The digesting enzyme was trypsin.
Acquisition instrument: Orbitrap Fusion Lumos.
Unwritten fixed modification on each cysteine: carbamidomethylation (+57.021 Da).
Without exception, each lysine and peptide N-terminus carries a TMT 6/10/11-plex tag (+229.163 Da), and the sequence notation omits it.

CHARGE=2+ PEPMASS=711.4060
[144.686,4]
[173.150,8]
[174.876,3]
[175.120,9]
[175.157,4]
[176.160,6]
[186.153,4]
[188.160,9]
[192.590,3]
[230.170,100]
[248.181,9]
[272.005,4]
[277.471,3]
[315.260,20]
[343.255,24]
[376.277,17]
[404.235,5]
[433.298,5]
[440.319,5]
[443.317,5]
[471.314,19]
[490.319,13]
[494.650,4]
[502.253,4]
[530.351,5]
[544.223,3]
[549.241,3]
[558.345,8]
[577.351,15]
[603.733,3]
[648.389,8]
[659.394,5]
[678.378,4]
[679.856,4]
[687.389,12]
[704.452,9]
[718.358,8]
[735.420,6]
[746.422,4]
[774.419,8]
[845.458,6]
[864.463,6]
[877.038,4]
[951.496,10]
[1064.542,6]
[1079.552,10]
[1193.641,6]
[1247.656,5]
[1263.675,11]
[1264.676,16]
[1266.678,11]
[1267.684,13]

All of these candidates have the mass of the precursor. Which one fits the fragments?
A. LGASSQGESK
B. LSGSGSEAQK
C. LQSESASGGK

(C)

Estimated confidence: near certain, 99%
What each peak is:
m/z 376.277: y1
m/z 433.298: y2
m/z 490.319: y3
m/z 577.351: y4
m/z 648.389: y5
m/z 735.420: y6
m/z 864.463: y7
m/z 951.496: y8
m/z 1079.552: y9
m/z 343.255: b1
m/z 471.314: b2
m/z 558.345: b3
m/z 687.389: b4
m/z 774.419: b5
m/z 845.458: b6
m/z 315.260: a1
m/z 443.317: a2
m/z 530.351: a3
m/z 659.394: a4
m/z 746.422: a5
m/z 230.170: whole tag